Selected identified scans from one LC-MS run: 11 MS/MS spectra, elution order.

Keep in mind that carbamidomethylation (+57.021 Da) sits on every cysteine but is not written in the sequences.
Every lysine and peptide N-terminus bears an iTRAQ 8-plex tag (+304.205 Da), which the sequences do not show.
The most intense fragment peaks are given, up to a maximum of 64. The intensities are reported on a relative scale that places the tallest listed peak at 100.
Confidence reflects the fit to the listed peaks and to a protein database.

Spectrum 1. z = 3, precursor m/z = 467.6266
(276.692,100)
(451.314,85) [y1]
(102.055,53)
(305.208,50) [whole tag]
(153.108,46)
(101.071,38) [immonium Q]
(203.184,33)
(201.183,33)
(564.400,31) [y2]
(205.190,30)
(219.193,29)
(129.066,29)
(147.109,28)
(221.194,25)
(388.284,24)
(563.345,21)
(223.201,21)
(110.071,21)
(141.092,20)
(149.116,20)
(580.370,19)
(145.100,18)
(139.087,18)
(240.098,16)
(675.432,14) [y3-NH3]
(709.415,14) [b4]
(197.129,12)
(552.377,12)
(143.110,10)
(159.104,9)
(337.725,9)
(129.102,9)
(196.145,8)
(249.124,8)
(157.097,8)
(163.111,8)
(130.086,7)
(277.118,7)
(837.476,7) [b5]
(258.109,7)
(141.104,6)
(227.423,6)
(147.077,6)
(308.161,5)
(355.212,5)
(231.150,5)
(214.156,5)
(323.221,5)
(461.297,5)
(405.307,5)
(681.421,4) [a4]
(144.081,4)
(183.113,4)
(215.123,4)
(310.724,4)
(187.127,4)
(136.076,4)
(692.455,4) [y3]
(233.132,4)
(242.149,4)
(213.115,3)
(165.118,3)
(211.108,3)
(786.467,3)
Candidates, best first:
#1 TGVFQLK | 0.85
#2 none of these | 0.15
Mods: only the fixed ones
Bond coverage: 3 of 6

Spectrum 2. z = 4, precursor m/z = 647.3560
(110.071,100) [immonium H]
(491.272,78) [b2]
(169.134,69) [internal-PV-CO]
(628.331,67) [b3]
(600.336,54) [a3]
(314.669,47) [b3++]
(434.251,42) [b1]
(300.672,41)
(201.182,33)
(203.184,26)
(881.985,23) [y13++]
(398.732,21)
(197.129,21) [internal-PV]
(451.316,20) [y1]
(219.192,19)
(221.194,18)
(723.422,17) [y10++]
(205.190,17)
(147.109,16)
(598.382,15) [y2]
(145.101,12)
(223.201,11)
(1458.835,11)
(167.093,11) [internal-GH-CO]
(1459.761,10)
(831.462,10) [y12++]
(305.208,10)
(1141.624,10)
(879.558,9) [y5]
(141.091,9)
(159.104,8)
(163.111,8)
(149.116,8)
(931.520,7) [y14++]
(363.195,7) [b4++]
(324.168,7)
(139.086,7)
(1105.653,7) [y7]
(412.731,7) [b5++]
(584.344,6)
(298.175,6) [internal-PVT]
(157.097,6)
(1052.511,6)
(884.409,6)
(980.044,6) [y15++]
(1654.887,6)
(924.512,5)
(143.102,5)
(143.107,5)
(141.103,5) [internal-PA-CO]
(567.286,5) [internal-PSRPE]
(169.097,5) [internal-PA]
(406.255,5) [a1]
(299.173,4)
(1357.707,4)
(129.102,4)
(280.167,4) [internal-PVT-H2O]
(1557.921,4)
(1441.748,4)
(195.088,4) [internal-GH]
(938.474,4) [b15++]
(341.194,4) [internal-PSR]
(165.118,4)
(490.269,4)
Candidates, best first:
#1 EGHPVTSEPSRPEPAIFK | 0.99
Mods: only the fixed ones
Bond coverage: 12 of 17

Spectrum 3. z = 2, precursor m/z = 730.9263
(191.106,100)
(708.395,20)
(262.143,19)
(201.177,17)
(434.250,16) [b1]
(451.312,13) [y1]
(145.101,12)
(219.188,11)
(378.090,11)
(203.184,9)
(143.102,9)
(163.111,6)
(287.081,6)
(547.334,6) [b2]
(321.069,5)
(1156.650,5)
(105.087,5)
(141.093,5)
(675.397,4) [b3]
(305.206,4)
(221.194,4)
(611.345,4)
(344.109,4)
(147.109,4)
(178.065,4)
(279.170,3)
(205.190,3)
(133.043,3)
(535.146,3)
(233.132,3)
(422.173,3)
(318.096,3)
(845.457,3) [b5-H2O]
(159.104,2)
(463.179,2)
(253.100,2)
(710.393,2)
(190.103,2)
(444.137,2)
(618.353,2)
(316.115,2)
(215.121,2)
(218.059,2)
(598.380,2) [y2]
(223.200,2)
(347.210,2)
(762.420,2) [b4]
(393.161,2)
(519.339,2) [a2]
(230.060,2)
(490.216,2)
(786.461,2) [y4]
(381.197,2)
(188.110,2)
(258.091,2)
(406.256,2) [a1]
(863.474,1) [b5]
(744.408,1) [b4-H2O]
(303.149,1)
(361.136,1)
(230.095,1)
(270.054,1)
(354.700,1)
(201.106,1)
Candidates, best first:
#1 ELQSTFK | 0.90
Mods: only the fixed ones
Bond coverage: 6 of 6

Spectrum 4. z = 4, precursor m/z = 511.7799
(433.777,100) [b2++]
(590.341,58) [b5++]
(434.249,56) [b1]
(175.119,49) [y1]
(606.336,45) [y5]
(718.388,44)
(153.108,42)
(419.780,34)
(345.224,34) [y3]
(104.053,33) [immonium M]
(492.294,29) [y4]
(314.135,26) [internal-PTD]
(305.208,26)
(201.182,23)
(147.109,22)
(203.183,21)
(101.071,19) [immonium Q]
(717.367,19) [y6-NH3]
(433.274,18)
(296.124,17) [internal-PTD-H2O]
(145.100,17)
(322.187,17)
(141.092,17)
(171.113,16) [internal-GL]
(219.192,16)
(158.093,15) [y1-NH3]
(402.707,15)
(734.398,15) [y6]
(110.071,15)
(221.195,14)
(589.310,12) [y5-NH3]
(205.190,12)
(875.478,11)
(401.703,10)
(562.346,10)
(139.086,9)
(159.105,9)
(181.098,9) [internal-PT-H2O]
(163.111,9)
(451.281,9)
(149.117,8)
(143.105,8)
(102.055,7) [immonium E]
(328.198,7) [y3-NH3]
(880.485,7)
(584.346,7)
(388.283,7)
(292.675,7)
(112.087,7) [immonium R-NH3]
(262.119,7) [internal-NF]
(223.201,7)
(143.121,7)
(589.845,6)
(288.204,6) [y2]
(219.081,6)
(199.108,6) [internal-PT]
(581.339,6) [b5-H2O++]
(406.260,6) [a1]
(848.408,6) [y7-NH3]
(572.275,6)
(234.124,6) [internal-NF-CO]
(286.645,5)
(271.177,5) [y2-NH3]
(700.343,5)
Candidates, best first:
#1 EKPTDMQNFGLR | 0.99
Mods: only the fixed ones
Bond coverage: 9 of 11

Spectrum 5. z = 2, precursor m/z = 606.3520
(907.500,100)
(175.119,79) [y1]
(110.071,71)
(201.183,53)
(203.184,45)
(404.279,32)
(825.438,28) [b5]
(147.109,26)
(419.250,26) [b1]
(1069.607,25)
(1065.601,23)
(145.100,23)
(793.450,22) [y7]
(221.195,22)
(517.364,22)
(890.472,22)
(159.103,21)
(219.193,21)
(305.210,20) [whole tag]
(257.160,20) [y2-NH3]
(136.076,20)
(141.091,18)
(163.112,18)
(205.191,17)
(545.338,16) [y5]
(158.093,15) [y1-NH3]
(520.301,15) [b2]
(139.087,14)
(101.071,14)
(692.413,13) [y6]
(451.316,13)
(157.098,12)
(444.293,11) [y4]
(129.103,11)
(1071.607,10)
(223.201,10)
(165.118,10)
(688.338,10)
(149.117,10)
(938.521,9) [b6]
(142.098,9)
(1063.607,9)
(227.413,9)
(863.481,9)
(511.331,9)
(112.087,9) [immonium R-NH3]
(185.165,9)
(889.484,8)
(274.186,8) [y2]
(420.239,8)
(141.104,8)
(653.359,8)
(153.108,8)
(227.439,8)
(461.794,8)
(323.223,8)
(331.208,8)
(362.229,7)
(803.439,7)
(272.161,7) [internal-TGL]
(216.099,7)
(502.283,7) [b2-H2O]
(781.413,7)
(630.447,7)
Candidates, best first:
#1 NTFTGLVR | 0.99
Mods: only the fixed ones
Bond coverage: 7 of 7

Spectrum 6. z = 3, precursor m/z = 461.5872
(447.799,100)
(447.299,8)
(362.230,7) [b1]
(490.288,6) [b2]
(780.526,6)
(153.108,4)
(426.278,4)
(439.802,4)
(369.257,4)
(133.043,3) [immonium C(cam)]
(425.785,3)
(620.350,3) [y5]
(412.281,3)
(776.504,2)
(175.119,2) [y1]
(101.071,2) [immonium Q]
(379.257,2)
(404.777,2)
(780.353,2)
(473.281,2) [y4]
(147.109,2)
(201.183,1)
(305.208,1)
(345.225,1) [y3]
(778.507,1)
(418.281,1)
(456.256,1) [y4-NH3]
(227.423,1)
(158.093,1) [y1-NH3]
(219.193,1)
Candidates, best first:
#1 GQLCFQGLR | 0.90
Mods: only the fixed ones
Bond coverage: 6 of 8

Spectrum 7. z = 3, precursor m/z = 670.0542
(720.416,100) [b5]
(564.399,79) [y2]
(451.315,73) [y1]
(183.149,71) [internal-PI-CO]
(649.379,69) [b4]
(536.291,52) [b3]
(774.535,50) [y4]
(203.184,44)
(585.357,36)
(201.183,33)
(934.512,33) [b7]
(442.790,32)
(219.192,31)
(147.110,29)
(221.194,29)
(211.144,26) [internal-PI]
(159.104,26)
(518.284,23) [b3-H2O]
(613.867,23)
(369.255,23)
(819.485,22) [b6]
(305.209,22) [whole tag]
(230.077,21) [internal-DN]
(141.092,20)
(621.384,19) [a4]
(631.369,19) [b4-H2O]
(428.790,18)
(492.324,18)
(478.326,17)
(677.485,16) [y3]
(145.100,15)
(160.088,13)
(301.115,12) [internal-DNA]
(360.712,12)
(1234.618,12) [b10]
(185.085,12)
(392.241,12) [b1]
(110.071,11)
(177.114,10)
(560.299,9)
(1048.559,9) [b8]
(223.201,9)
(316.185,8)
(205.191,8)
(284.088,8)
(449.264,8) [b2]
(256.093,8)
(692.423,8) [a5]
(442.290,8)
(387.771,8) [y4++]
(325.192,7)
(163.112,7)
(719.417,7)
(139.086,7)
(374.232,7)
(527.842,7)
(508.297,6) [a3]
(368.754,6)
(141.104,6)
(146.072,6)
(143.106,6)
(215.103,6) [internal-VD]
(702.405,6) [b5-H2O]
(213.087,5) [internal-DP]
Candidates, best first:
#1 SGSLAVDNADPILK | 0.99
Mods: only the fixed ones
Bond coverage: 12 of 13

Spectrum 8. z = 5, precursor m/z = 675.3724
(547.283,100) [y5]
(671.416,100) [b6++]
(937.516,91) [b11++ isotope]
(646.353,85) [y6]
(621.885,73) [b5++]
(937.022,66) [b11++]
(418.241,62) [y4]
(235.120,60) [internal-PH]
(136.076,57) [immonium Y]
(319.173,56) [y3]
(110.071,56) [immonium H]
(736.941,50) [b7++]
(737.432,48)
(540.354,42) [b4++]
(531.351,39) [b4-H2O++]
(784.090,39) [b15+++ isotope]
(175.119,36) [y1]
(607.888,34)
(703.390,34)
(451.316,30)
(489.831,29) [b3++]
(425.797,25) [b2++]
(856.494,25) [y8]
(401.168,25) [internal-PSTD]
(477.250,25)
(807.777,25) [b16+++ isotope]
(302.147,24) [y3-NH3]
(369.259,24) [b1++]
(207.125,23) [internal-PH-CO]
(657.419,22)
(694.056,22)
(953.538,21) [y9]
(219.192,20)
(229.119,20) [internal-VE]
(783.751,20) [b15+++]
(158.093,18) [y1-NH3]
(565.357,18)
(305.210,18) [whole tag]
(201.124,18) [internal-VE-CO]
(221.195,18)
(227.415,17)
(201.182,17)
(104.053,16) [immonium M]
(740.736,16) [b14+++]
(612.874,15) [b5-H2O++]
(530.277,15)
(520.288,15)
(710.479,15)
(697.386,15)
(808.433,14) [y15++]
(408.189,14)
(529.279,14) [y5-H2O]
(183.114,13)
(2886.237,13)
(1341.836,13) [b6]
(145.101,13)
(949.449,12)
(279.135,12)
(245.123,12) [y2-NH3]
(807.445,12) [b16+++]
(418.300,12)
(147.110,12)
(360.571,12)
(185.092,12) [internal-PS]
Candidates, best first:
#1 KLQTYVMPSTDPHLEAPPIVEVGSR | 0.99
Mods: only the fixed ones
Bond coverage: 18 of 24

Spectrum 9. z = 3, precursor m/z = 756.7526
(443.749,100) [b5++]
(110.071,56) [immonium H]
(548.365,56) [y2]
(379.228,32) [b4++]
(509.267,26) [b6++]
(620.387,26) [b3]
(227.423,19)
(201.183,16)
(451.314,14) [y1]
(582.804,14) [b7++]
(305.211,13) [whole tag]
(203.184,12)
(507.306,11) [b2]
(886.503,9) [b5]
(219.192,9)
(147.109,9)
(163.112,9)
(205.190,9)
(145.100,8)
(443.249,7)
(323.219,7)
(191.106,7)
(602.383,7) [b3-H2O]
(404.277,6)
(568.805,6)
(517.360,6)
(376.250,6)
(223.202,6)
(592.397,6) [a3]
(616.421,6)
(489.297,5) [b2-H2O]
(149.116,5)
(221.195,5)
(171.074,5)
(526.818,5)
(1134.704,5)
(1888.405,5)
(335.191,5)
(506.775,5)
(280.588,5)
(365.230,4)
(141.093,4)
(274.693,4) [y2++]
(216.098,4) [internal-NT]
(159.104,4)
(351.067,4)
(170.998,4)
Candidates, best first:
#1 TTIHEMFLNTLDPK | 0.99
Mods: only the fixed ones
Bond coverage: 8 of 13

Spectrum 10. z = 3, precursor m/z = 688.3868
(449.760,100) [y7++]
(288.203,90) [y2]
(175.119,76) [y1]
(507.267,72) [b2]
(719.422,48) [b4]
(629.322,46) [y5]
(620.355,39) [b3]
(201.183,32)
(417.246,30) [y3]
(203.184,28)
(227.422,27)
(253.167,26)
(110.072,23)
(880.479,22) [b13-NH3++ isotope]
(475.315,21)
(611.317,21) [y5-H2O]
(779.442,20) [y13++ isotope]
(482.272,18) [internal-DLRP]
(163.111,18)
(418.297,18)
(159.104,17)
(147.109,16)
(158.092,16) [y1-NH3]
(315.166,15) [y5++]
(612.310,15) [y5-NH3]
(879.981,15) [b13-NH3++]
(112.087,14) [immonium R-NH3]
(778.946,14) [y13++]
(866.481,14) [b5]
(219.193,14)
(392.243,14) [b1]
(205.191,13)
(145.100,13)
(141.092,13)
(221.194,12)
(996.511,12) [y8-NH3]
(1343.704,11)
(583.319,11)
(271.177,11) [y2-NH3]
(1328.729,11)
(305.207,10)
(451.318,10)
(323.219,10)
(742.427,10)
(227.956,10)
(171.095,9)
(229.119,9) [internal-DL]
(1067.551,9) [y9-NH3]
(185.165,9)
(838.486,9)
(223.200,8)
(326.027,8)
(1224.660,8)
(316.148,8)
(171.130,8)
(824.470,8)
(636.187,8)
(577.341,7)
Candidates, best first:
#1 SDLVFLADLRPDEIR | 0.99
Mods: only the fixed ones
Bond coverage: 10 of 14

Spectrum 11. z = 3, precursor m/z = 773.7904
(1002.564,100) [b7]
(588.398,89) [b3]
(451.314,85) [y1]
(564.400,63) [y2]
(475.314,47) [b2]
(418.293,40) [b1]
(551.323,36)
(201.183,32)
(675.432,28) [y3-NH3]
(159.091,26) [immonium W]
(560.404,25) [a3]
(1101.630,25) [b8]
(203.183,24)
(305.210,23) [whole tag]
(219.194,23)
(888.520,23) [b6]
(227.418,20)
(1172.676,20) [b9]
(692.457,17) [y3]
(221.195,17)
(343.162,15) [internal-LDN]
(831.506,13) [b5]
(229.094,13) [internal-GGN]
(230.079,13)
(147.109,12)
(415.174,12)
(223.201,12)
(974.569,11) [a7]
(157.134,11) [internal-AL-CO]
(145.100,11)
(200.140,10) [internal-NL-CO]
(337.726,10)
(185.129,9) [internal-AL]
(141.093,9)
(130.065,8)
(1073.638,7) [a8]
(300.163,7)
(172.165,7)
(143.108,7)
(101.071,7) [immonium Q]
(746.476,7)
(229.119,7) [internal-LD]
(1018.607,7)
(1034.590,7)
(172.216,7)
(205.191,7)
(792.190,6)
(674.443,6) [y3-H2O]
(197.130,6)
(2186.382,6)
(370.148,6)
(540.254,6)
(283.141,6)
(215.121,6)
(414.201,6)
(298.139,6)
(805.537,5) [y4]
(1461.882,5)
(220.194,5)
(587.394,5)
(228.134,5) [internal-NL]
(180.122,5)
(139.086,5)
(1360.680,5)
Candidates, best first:
#1 LGIWGGNVALDNLQIK | 0.99
Mods: only the fixed ones
Bond coverage: 12 of 15

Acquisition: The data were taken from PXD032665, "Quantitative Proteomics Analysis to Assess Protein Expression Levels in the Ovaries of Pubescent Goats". Organism: Capra hircus. Ovarian proteins extracted, trypsin digested, iTRAQ labelled and pooled; Easy-nLC 1200 C18 nano-LC (60 min gradient) coupled to Orbitrap Exploris 480, nano-ESI positive, data-dependent acquisition with HCD. Conditions of this sample: strain: Anhui white goat; material: ovary; itraq mix: prepubertal and pubertal ovaries. For digestion, trypsin was used.